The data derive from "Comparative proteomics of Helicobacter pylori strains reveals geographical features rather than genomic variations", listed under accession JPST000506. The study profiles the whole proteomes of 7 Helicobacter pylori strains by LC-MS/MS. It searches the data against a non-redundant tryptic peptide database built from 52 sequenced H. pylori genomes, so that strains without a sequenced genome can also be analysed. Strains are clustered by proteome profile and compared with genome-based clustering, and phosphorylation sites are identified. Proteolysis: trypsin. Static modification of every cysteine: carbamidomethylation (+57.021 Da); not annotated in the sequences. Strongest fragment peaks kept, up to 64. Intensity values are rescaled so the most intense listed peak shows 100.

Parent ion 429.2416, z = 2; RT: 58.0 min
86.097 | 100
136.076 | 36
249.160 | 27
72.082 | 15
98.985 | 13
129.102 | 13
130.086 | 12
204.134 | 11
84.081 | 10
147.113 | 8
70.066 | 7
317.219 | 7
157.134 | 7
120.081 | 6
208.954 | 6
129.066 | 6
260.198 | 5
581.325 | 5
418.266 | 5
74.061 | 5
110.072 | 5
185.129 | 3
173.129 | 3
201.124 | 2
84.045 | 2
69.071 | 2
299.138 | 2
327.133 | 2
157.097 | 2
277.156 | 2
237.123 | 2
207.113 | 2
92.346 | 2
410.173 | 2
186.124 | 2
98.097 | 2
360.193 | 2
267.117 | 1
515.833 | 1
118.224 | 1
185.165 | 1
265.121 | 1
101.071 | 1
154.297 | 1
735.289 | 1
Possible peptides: {"IYYTLGK": "99%"}
Formula: C42H64N8O11
Calculated monoisotopic mass: 856.4695 Da
Bond coverage: 5 of 6
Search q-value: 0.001
From protein: Chorismate dehydratase (mqnA, A0A1Q9J9N7)
Position in protein: 197-203
Labelled peaks:
- imm. T, 74.06
- imm. K-NH3, 84.08
- imm. L/I, 86.10
- y1-H2O, 129.10
- y1-NH3, 130.09
- imm. Y, 136.08
- y1, 147.11
- y2-H2O, 186.12
- y4-NH3^2, 201.12
- y2, 204.13
- int. YT-CO, 237.12
- a2, 249.16
- int. YT, 265.12
- b2, 277.16
- int. YY-CO, 299.14
- y3, 317.22
- int. YY, 327.13
- y4, 418.27
- y5, 581.33